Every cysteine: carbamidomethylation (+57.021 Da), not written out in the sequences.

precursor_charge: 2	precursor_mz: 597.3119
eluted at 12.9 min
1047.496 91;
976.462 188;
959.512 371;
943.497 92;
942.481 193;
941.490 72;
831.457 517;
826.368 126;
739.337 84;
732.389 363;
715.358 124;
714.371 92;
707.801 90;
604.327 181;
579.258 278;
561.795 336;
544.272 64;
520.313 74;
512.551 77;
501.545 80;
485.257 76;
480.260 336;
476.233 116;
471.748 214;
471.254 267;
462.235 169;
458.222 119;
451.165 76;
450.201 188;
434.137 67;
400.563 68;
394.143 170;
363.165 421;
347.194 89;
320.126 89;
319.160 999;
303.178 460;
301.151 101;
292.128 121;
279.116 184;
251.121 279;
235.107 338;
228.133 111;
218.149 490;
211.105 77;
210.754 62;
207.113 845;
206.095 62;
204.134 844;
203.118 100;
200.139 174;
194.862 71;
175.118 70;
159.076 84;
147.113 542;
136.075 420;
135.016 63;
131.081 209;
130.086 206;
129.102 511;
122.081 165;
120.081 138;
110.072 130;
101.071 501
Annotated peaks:
147.113 → y1 +K
218.149 → y2 +A
347.194 → y3 +E
476.233 → y4 +E
604.327 → y5 +K
732.389 → y6 +Q
831.457 → y7 +V
959.512 → y8 +Q
480.260 → y8(2+)
561.795 → y9(2+) +Y
235.107 → b2 +AY
363.165 → b3 +Q
462.235 → b4 +V
976.462 → b8
1047.496 → b9 +A
129.102 → y1-H2O
130.086 → y1-NH3
200.139 → y2-H2O
458.222 → y4-H2O
714.371 → y6-H2O
715.358 → y6-NH3
941.490 → y8-H2O
942.481 → y8-NH3
471.254 → y8-H2O(2+)
471.748 → y8-NH3(2+)
207.113 → a2
228.133 → int QV
292.128 → int YQ
101.071 → imm. Q
136.075 → imm. Y
Likeliest peptide: AYQVQKEEAK
Match confidence: near certain
Also possible: none close
Mods: none
Molecular formula: C52H84N14O18
Precursor error: +0.4 ppm
Explained intensity: 60%
Cleavages seen: 9 of 9
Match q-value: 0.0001
Order not shown by the fragments: none

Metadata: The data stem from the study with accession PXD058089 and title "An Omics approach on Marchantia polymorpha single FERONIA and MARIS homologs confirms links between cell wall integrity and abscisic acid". The sample is from Marchantia polymorpha. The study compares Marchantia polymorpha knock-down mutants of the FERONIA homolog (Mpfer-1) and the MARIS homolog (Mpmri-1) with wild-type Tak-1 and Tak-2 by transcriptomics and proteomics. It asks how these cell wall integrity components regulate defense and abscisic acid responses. Recorded for this sample: run type: fraction series; material: thallus with rhizoids; pooled conditions: Tak-1, Tak-2, Mpfer-1, Mpmri-1; extract: strong cation exchange fractionation; fraction: SCX fraction 6. Cleaved with trypsin. Data were collected with HCD fragmentation on Q Exactive Plus.